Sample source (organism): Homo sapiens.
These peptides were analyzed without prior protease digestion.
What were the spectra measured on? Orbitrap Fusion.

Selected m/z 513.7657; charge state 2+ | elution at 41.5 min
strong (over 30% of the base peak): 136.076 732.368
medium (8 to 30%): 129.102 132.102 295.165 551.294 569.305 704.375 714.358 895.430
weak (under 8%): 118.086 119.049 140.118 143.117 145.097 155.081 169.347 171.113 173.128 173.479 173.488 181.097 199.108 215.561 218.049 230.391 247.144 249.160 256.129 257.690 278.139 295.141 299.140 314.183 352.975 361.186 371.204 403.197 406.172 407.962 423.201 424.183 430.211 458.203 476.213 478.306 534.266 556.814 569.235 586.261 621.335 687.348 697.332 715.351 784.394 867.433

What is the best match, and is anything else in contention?
KQGGPTYYI [0.99]

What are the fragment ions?
y1+ at 132.102 | Imm-Y at 136.076 | internal GP at 155.081 | internal PT-CO at 171.113 | internal PT-H2O at 181.097 | internal PT at 199.108 | internal GPT at 256.129 | y2+ at 295.165 | b3+ at 314.183 | b4+ at 371.204 | b6-H2O+ at 551.294 | b6+ at 569.305 | a7+ at 704.375 | b7-H2O+ at 714.358 | b7-H2O+ iso1 at 715.351 | b7+ at 732.368 | a8+ at 867.433 | b8+ at 895.430